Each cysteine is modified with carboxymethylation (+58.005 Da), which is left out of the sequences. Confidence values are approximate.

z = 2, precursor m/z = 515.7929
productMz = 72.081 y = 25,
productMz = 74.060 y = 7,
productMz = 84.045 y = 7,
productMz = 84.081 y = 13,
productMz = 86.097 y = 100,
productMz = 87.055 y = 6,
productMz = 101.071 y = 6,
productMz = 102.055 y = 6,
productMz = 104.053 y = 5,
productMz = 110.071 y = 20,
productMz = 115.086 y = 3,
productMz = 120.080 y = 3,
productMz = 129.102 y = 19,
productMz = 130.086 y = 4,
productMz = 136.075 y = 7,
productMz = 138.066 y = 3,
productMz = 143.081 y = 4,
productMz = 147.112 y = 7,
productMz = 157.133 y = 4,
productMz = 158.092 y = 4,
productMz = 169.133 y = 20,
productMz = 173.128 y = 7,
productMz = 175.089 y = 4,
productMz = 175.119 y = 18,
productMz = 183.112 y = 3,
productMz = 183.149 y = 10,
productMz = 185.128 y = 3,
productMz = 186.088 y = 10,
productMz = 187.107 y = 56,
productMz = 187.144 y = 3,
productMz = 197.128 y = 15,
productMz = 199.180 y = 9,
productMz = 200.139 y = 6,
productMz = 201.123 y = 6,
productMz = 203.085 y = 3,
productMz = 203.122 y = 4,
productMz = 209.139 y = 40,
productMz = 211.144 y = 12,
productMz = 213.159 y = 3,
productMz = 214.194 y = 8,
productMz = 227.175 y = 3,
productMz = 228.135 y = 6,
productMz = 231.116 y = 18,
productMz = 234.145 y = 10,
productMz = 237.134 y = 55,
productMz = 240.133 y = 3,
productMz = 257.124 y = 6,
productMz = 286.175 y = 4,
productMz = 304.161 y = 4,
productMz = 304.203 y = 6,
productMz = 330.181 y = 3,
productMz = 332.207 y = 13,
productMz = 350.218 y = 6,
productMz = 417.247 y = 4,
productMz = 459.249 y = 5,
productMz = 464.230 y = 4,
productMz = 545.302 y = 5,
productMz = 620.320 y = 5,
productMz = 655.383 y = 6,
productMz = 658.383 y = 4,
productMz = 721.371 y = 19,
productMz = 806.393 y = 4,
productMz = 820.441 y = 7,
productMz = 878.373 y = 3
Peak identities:
72.081 → Imm-V
74.060 → Imm-T
84.045 → Imm-E-H2O
84.081 → Imm-K-NH3
86.097 → Imm-L/I
102.055 → Imm-E
129.102 → y1-H2O+
130.086 → y1-NH3+
147.112 → y1+
183.149 → a2+
211.144 → b2+
234.145 → y2+
459.249 → y9++
464.230 → y4+
620.320 → y6+
721.371 → y7+
820.441 → y8+
Sequence: LPVTGVTESK (99%)
Modifications: none | Formula: C45H79N11O16 | Calculated mass: 1029.5706 Da | Error: +0.6 ppm | Share of listed intensity explained: 37% | Cleavages seen: 7 of 9 | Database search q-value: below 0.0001 | Taxon: Callithrix jacchus | Observed mass: 1029.571 Da

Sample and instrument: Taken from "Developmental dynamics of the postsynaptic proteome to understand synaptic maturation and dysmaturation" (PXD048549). The study covers Callithrix jacchus and Mus musculus. The study tracks how the protein composition of the postsynaptic density changes during brain development in mice (2 to 12 weeks) and common marmosets (0 to 24 months) using label-free proteomics of purified postsynaptic density fractions. This dataset holds a single marmoset brain run, so it supports no within-dataset comparison. Sample details: health: normal; time: adult; extract: postsynaptic density fraction. The protein sample was treated with trypsin for digestion. Tandem mass spectra were obtained on Q Exactive HF-X by means of HCD fragmentation.